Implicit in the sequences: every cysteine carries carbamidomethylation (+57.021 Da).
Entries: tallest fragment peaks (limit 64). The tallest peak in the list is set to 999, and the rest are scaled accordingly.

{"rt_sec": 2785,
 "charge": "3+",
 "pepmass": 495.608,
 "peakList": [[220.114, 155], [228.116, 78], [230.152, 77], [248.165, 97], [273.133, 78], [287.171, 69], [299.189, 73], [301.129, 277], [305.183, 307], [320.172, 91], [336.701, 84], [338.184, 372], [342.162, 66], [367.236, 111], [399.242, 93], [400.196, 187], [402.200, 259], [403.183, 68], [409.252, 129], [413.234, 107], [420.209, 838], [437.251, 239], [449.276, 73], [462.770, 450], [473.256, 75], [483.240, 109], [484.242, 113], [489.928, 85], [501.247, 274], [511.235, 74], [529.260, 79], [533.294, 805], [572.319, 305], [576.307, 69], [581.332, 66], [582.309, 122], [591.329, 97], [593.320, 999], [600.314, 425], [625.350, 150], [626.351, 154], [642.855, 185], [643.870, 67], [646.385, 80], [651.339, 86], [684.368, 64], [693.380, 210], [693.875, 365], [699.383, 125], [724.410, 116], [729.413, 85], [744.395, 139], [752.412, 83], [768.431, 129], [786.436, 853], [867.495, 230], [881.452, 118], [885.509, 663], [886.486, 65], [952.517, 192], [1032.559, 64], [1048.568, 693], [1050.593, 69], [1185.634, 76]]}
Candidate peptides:
* VTVHYVGT(-18.01)LLDGTK, probability 90%
Modifications: dehydration on T8
Molecular formula: C68H109N17O20
Calculated monoisotopic mass: 1483.8035 Da
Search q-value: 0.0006
Matched peaks: 248.165 y2 | 305.183 y3 | 420.209 y4 | 533.294 y5 | 646.385 y6 | 729.413 y7 | 786.436 y8 | 885.509 y9 | 1048.568 y10 | 1185.634 y11 | 593.320 y11++ | 642.855 y12++ | 693.380 y13++ | 437.251 b4 | 600.314 b5 | 699.383 b6 | 952.517 b9 | 230.152 y2-H2O | 287.171 y3-H2O | 402.200 y4-H2O | 403.183 y4-NH3 | 768.431 y8-H2O | 867.495 y9-H2O | 684.368 y13-H2O++ | 582.309 b5-H2O | 572.319 a5 | 489.928 p-NH3+++ | 273.133 int HY-CO | 301.129 int HY | 320.172 int TVH-H2O | 338.184 int TVH | 367.236 int GT(-18.01)LL | 400.196 int VHY | 501.247 int TVHY

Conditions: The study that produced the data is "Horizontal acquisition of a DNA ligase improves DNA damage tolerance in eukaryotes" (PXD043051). The material is from Adineta vaga. The sample: material: whole animal soluble protein extract. The protein sample was treated with trypsin for digestion. MS instrument: timsTOF Pro.